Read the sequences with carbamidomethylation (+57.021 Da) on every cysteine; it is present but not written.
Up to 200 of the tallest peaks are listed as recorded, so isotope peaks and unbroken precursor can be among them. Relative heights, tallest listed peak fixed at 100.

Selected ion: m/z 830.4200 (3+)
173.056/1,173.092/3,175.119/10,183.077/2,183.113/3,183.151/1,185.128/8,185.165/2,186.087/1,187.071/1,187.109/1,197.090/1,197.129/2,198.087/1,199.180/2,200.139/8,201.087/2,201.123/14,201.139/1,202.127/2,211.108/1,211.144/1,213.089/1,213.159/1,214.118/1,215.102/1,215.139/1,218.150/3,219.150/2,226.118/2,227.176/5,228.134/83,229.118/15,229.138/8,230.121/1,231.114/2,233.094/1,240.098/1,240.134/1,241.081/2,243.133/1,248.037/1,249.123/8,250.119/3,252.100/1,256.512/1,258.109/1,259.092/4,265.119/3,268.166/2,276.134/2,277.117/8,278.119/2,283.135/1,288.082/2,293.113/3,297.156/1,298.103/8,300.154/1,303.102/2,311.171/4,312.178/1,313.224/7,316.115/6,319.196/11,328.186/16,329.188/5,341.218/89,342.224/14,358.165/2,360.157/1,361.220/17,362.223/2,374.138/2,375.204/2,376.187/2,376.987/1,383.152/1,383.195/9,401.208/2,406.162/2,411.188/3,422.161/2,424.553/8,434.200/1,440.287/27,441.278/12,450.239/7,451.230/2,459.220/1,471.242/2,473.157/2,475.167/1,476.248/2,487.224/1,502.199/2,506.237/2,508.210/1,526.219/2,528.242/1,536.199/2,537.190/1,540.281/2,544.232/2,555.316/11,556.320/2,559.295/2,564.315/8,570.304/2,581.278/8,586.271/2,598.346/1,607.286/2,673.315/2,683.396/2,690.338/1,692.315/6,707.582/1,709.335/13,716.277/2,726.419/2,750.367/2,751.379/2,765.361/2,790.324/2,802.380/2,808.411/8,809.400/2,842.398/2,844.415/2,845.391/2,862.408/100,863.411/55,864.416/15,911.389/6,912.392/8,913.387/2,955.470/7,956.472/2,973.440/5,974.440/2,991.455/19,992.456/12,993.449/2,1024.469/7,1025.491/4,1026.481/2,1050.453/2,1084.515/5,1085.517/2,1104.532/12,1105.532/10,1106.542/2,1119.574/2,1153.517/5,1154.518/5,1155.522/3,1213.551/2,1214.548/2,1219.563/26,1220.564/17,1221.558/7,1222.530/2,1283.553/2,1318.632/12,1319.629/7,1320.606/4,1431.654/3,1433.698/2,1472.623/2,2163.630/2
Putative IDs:
1) [+43.0058]-TGGNYVPRAVLVDLEPGTMDSVR | very likely, 90%
Backbone bonds with an ion: 10 of 22
Protein: Tubulin beta-4A chain (TUBB4A, P04350)
Residues: 55-77
Species: Homo sapiens
Neutral mass: 2488.238 Da
Order not fixed by the main ion series: T1-L11, G17-T18, S21-V22
Explained peaks: 175.12 y1, 328.19 internal LVD, 329.19 internal LVD isotope, 361.22 y3, 362.22 y3 isotope, 434.20 internal GNYV, 459.22 y4-NH3, 476.25 y4, 487.22 y9-H2O^2, 502.20 internal PGTMD, 607.29 y5, 765.36 y7, 845.39 y8-NH3, 862.41 y8, 863.41 y8 isotope, 864.42 y8 2nd isotope, 973.44 y9-H2O, 974.44 y9-H2O isotope, 991.46 y9, 992.46 y9 isotope, 1104.53 y10, 1105.53 y10 isotope, 1106.54 y10 2nd isotope, 1219.56 y11, 1220.56 y11 isotope, 1221.56 y11 2nd isotope, 1318.63 y12, 1319.63 y12 isotope

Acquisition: Species: Homo sapiens. Recorded for this sample: material: eutopic endometrial stromal cells; clinical group: control (no endometriosis); method: SILAC spike-in standard, Q Exactive LC-MS/MS. The method of fragmentation was HCD.